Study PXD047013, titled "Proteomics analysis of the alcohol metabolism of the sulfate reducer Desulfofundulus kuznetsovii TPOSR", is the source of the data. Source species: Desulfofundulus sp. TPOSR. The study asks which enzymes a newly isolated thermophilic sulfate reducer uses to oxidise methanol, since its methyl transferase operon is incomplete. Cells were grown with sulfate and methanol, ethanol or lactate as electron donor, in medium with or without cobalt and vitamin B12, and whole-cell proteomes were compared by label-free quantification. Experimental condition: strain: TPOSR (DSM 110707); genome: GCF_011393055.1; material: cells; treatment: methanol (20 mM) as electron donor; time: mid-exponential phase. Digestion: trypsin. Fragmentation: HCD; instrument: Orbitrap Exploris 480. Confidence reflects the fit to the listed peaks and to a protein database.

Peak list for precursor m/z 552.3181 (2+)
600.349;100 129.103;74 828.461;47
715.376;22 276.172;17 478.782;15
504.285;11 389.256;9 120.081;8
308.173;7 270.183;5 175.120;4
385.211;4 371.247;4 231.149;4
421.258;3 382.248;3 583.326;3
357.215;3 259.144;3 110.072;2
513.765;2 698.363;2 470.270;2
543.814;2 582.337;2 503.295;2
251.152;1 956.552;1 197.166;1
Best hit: FKLDPSIQR
Certainty: firm
Close rivals: -
PTMs: none; Calculated mass: 1102.6135 Da; Mass error: +7.4 ppm; Explained intensity: 69%; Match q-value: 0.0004; Source protein: Ribosome-binding factor A (rbfA, A0A1M6B4Y1); Location: 91-99; Specificity: one end was not made by the enzyme; Stretches of unproven order: S6-Q8
Peak annotations: 120.081 -> Imm-F; 175.120 -> y1; 259.144 -> b2-NH3; 276.172 -> b2; 357.215 -> internal-KLD; 371.247 -> b3-H2O; 389.256 -> b3; 470.270 -> y8-NH3 2+; 478.782 -> y8 2+; 503.295 -> y4; 504.285 -> b4; 582.337 -> y5-H2O; 583.326 -> b5-H2O; 600.349 -> y5; 715.376 -> y6; 828.461 -> y7; 956.552 -> y8